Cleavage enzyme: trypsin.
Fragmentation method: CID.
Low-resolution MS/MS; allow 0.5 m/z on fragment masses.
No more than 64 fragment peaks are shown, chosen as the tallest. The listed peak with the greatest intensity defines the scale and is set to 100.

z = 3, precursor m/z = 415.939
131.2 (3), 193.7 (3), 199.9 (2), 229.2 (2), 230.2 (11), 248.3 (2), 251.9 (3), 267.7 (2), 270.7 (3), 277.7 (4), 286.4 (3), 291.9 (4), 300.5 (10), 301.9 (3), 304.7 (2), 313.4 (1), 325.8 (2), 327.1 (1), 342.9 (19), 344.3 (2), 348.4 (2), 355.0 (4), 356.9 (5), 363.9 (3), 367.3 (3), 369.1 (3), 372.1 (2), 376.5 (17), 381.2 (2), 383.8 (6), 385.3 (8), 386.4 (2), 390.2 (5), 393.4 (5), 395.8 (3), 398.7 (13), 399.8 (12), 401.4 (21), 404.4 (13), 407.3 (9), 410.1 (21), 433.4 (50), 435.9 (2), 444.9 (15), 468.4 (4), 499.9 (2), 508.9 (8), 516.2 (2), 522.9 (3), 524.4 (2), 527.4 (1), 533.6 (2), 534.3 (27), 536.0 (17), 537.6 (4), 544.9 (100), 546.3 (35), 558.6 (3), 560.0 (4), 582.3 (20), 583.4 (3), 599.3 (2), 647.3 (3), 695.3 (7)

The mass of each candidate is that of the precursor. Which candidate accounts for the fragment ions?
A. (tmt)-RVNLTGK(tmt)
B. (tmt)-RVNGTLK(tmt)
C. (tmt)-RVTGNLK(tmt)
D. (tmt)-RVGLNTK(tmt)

Option A.

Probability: 0.99
Marked peaks: 300.5 = b3++ | 356.9 = b4++ | 376.5 = y1 | 407.3 = b5++ | 410.1 = prec-H2O+++ | 433.4 = y2 | 435.9 = b6++ | 468.4 = b2-NH3 | 534.3 = y3 | 582.3 = b3-NH3 | 583.4 = b3-NH3 isotope